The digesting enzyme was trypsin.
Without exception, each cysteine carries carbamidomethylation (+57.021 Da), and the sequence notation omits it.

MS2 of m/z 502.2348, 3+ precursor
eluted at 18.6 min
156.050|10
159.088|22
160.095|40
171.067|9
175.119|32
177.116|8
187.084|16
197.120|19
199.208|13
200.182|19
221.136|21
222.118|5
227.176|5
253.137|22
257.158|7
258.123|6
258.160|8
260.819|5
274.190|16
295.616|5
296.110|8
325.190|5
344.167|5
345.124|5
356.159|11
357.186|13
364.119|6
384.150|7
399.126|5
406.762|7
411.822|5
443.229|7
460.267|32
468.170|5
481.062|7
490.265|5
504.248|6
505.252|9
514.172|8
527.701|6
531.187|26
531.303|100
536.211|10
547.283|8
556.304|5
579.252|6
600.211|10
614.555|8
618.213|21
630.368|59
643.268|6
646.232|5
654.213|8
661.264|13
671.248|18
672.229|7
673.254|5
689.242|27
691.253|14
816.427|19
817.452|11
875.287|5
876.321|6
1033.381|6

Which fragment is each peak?
y4 (531.303), y5 (630.368), y1 (175.119), y3 (460.267), b7 (689.242), b5 (531.187), b6 (618.213), b7-H2O (671.248), y2 (274.190), a7 (661.264), b6-H2O (600.211), y2-NH3 (257.158), b4 (384.150), b7-NH3 (672.229), int(AW) (258.123)

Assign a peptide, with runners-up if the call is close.
* DPNGM[Oxidation]SAWVAWVR (99%)